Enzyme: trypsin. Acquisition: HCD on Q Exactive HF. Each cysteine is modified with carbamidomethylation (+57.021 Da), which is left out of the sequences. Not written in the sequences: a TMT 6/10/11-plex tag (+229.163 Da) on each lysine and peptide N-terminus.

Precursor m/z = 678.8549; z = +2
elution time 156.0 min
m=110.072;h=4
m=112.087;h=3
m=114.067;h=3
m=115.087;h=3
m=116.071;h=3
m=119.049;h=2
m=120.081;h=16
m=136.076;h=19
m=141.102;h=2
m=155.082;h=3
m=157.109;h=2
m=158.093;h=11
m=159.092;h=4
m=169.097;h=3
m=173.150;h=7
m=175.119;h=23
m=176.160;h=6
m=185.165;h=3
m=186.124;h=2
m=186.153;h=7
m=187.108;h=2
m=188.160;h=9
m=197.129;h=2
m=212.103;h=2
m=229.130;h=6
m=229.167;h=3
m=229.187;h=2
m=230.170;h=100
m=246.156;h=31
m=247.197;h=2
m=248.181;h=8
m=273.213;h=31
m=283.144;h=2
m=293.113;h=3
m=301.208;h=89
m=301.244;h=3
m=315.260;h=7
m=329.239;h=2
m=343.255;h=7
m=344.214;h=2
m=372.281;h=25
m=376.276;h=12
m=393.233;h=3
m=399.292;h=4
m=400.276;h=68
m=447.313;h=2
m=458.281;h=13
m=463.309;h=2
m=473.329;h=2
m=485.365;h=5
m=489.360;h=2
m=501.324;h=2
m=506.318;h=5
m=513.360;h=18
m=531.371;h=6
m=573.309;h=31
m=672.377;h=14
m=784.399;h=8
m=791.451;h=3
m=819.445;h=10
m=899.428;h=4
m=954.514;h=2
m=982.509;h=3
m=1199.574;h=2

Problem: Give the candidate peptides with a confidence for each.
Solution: IDDVFYEAR - 99%

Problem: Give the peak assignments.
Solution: 175.119 y1, 246.156 y2, 784.399 y6, 899.428 y7, 343.255 b1, 458.281 b2, 573.309 b3, 672.377 b4, 819.445 b5, 982.509 b6, 157.109 y1-H2O, 158.093 y1-NH3, 229.130 y2-NH3, 315.260 a1, 791.451 a5, 954.514 a6, 112.087 R-NH3 immonium, 120.081 F immonium, 136.076 Y immonium, 230.170 cleaved tag

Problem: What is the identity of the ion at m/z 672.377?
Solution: m/z: 672.377 | Ion: b4 | Description: the first 4 residues (IDDV), charge 1+

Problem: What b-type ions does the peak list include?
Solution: b1, b2, b3, b4, b5 and b6.

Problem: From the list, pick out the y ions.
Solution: y1, y2, y6 and y7.

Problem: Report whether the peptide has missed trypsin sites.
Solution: No missed sites.